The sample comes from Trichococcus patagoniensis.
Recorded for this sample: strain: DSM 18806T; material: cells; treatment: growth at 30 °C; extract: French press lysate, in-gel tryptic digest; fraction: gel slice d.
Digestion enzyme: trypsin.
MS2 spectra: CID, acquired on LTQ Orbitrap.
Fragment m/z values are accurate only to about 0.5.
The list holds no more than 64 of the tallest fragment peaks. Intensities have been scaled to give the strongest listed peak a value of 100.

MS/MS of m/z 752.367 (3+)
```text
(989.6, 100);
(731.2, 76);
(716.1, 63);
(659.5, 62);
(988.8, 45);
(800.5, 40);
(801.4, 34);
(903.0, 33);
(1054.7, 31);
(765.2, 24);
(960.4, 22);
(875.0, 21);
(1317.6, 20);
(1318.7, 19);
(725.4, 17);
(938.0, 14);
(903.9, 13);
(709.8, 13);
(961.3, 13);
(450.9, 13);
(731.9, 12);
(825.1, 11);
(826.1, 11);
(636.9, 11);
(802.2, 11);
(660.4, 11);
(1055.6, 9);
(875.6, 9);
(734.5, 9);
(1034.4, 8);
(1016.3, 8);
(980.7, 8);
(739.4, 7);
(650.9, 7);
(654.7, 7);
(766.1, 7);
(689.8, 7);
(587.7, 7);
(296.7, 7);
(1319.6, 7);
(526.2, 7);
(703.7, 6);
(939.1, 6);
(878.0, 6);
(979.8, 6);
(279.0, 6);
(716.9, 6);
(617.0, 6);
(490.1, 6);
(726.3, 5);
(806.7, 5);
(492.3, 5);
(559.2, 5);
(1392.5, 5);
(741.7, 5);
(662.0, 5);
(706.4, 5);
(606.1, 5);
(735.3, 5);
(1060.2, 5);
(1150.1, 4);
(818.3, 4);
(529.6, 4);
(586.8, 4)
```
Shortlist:
* M(ox)MGDGFAVIPADGNIYSPAKGK (likely)
* MM(ox)GDGFAVIPADGNIYSPAKGK (unlikely)
The site of the modification is ambiguous.
Protein: PTS system glucose-specific IIA component (C8U37_105127, A0A2T5IN44) | Species: Trichococcus patagoniensis
Assignments for the leading candidate: 1034.4 y10; 1317.6 y13; 659.5 y13(2+); 716.1 y14(2+); 765.2 y15(2+); 800.5 y16(2+); 903.0 y18(2+); 988.8 y20(2+); 279.0 b2; 450.9 b4; 825.1 b8; 938.0 b9; 1392.5 b14; 1016.3 y10-H2O; 979.8 y20-H2O(2+); 490.1 b5-H2O; 636.9 b6-H2O; 960.4 y19(2+) or y9-NH3; 1054.7 b21(2+) or y21(2+); 939.1 b9 iso1; 1318.7 y13 iso1